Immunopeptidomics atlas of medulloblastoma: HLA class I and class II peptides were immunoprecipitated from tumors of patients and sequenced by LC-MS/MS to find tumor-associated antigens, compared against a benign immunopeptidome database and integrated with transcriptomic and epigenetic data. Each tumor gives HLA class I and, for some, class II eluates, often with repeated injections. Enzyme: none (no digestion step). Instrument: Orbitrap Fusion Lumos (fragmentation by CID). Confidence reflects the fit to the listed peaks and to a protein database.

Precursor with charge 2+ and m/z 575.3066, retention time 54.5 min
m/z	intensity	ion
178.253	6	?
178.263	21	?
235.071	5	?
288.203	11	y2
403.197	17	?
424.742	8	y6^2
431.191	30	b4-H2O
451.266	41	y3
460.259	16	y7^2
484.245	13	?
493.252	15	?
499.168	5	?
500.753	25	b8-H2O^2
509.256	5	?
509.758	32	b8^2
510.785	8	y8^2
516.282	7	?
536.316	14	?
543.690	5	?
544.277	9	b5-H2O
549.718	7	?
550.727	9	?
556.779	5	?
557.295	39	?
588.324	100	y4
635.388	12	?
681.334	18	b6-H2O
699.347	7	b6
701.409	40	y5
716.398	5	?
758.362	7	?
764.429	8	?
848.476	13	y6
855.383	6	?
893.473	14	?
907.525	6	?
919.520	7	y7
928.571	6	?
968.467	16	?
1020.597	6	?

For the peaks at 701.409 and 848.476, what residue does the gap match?
They sit 147.067 apart, and that matches phenylalanine (F) (residue mass 147.068).

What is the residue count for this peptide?
Peptide length = 9 residues.

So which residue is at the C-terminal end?
Leucine or isoleucine [L/I].

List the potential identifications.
{"ETAFIHYRL": "high, 99%"}

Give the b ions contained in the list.
b6 and b8.

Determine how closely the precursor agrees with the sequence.
Theoretical m/z 575.3062; mass error +0.7 ppm.

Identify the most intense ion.
Assignment for m/z 588.324: y4, i.e. the last 4 residues (HYRL), charge 1+.